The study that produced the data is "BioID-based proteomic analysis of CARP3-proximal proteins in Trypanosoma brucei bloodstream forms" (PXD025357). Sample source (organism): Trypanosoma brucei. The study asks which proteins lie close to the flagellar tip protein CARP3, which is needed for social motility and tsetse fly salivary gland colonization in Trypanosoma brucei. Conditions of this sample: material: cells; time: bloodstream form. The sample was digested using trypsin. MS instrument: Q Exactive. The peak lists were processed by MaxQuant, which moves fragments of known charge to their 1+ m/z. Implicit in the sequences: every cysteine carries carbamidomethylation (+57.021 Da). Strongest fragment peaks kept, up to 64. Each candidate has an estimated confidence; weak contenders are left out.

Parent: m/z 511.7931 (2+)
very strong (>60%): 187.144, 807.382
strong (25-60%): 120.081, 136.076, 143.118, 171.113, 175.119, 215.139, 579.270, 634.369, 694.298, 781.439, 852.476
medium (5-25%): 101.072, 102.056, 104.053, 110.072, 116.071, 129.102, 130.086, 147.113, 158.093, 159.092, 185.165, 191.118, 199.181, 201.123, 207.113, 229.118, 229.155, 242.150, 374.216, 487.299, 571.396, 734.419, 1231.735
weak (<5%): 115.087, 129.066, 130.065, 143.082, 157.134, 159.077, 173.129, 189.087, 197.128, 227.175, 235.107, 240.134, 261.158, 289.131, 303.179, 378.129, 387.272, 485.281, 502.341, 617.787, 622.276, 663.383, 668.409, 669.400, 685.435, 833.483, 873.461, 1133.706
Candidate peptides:
#1 GIAFFLAQR	0.99
Mods: none
Theoretical neutral mass: 1021.5709 Da
Bond coverage: 7 of 8
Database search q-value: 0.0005
Fragment annotation: {"a2": 143.118, "immonium F": 120.081, "y1": 175.119, "y7": 852.476, "y5": 634.369, "b2": 171.113, "y6": 781.439, "y4": 487.299, "immonium Q": 101.072, "b3": 242.150, "y3": 374.216, "y1-NH3": 158.093, "y2": 303.179}